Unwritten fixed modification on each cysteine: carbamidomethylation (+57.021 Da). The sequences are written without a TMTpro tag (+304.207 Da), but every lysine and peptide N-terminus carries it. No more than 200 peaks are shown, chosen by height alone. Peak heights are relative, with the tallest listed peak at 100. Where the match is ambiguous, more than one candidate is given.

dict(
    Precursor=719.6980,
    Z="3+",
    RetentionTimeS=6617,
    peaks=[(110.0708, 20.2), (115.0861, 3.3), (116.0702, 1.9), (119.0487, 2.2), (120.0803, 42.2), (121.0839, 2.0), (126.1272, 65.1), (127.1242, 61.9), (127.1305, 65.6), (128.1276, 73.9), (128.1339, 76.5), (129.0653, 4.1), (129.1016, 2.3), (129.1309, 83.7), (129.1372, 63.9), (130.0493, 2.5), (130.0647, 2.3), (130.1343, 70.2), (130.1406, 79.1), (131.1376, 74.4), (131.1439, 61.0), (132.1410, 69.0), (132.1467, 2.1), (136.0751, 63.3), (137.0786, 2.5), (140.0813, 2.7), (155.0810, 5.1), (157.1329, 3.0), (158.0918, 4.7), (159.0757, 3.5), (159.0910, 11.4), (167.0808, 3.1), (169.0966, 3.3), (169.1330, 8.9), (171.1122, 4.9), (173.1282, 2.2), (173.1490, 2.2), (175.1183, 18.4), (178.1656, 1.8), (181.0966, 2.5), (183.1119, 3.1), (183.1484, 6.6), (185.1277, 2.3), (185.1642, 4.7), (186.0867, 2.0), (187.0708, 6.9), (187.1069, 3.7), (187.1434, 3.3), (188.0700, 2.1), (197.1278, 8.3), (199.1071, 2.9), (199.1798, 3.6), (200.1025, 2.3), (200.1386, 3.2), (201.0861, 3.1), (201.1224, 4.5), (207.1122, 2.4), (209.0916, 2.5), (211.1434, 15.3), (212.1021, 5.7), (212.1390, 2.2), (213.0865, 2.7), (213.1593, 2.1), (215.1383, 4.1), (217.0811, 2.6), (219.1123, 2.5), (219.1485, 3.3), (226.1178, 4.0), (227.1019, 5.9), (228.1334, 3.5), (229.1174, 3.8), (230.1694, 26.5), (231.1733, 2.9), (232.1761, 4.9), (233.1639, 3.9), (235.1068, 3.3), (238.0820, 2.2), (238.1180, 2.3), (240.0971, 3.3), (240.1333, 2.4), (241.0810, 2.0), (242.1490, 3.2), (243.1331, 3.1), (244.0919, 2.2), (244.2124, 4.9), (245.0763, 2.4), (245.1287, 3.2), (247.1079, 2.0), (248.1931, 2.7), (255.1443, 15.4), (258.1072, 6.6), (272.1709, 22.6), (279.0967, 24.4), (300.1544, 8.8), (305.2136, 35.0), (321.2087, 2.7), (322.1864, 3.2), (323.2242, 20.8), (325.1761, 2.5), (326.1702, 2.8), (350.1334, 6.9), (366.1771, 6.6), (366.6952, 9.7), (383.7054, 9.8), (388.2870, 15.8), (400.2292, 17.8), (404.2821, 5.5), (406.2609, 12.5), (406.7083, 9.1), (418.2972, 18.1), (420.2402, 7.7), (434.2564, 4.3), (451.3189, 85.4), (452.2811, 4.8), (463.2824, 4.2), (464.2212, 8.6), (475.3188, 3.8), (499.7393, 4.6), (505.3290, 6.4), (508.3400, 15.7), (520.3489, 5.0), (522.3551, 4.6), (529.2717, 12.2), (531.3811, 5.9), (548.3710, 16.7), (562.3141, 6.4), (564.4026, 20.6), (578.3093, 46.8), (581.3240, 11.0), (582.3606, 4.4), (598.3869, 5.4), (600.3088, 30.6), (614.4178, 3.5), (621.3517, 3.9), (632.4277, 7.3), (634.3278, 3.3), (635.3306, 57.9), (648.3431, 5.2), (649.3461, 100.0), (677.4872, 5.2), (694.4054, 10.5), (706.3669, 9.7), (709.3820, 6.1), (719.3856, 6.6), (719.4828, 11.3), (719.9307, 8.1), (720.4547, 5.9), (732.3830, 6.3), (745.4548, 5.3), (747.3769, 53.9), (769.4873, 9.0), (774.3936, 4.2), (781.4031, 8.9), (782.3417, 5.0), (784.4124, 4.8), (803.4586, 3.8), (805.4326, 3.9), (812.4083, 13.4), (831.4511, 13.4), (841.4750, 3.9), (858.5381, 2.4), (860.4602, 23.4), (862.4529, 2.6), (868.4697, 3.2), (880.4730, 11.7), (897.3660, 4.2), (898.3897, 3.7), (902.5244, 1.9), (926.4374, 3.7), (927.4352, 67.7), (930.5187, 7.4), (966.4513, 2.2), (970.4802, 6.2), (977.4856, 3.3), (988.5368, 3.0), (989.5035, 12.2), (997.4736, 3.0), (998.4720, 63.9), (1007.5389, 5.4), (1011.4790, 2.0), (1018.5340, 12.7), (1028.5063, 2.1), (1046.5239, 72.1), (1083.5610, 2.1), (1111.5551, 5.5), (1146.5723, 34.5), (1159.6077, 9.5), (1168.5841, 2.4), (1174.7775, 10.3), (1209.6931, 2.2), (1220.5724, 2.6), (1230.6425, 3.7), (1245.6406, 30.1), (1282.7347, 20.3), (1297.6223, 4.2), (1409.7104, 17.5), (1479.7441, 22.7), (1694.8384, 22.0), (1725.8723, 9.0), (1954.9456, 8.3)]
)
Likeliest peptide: TGDAYDAIGELFAEQPR
Conf.: 0.99
Also possible: -
Formula: C89[13C]7H146N22[15N]2O32 | Precursor error: +0.5 ppm | Share of listed intensity explained: 63% | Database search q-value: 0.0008 | Protein's organism: Mus musculus | Precursor neutral mass: 2156.072 Da | Order not shown by the fragments: none
Identified fragments: 120.0803 immonium F, 121.0839 immonium F iso1, 126.1272 reporter, 127.1242 reporter, 127.1305 reporter, 128.1276 reporter, 128.1339 reporter, 129.1309 reporter, 129.1372 reporter, 130.1343 reporter, 130.1406 reporter, 131.1376 reporter, 131.1439 reporter, 132.1410 reporter, 132.1467 reporter, 136.0751 immonium Y, 137.0786 immonium Y iso1, 157.1329 int AI-CO, 158.0918 y1-NH3, 159.0757 int DA-CO, 171.1122 int IG, 175.1183 y1, 185.1277 int AI, 187.0708 int DA, 201.0861 int AE, 207.1122 int AY-CO, 215.1383 int EL-CO, 219.1123 int FA, 226.1178 int QP, 235.1068 int AY, 240.0971 int EQ-H2O, 242.1490 int AIG, 243.1331 int EL, 244.0919 int GDA, 255.1443 y2-NH3, 258.1072 int EQ, 272.1709 y2, 279.0967 int YD, 300.1544 int DAI, 305.2136 cleaved tag, 350.1334 int DAY, 400.2292 y3, 406.2609 b1, 463.2824 b2, 529.2717 y4, 578.3093 b3, 600.3088 y5, 621.3517 a4, 649.3461 b4, 747.3769 y6, 784.4124 a5, 812.4083 b5, 860.4602 y7, 927.4352 b6, 970.4802 a7, 989.5035 y8, 998.4720 b7, 1028.5063 y9-H2O, 1046.5239 y9, 1083.5610 a8, 1111.5551 b8, 1159.6077 y10, 1168.5841 b9, 1230.6425 y11, 1297.6223 b10

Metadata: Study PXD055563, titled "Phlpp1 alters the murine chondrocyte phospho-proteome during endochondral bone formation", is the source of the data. The sample was sourced from Mus musculus. The proteins were cleaved with trypsin. Mass spectrometer used: Orbitrap Fusion Lumos.